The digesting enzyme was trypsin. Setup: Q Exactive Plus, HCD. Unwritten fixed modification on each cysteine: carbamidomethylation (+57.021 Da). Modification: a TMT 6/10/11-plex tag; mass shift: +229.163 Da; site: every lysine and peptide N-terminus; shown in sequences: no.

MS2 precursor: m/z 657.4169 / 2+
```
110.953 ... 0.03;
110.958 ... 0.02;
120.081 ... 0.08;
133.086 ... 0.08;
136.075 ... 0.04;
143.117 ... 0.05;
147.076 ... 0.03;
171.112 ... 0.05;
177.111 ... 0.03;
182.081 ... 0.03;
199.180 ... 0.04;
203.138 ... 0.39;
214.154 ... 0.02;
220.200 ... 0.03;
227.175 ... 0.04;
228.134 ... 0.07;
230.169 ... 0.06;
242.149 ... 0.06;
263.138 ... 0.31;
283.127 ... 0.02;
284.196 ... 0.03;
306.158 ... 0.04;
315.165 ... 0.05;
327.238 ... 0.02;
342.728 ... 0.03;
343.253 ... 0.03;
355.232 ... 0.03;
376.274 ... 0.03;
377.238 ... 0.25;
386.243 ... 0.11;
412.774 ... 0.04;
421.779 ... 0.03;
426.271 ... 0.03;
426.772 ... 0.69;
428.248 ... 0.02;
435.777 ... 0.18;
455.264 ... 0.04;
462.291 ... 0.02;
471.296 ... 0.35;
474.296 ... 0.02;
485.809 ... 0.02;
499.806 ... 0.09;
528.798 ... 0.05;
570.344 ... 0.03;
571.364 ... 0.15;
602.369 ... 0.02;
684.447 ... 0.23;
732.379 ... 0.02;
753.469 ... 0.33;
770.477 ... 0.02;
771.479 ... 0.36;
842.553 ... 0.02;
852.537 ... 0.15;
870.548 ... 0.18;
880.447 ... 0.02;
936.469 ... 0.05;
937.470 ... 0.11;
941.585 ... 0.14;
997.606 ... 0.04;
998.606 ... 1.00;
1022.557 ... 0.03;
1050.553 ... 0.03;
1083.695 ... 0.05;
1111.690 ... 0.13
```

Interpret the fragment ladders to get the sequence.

Precursor m/z 657.4169, charge 2+, neutral mass 1312.819 Da.

Reading the b ions from the N-terminus, with a proton (1.007) as the start:
b1 343.253: +342.246 = L/I with the terminal +229.16
b3 571.364: +228.111 = a gap (could be D + L/I, or E + V, or M + P, in either order)
b4 684.447: +113.083 = L/I
b5 771.479: +87.032 = S
b6 870.548: +99.069 = V
b7 941.585: +71.037 = A
b8 998.606: +57.021 = G
b9 1111.690: +113.084 = L/I
Subtract the last b ion from the whole peptide (MH+, less water): 184.13 = a gap (could be A + L/I, in either order)

Reading, N- to C-terminus: L<228.111>LSVAGL<184.13> (unresolved stretches are given as masses). L is written for L/I.

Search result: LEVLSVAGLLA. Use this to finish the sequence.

228.111 Da is EV, whose residues add up to 228.111.
184.13 Da is LA, whose residues add up to 184.121.
Calculated mass 1312.817 Da; observed 1312.819 Da.

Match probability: 99%
Marked peaks: 998.606 [b8], 203.138 [y2], 771.479 [b5], 753.469 [b5-H2O], 684.447 [b4], 870.548 [b6], 571.364 [b3], 852.537 [b6-H2O], 941.585 [b7], 1111.690 [b9], 228.134 [int VAG], 242.149 [int AGL], 230.169 [cleaved tag], 143.117 [int VA-CO], 171.112 [int VA], 1083.695 [a9], 315.165 [int SVAG], 199.180 [int LL-CO], 227.175 [int LL], 284.196 [int GLL], 355.232 [y4-H2O], 343.253 [b1], 842.553 [a6]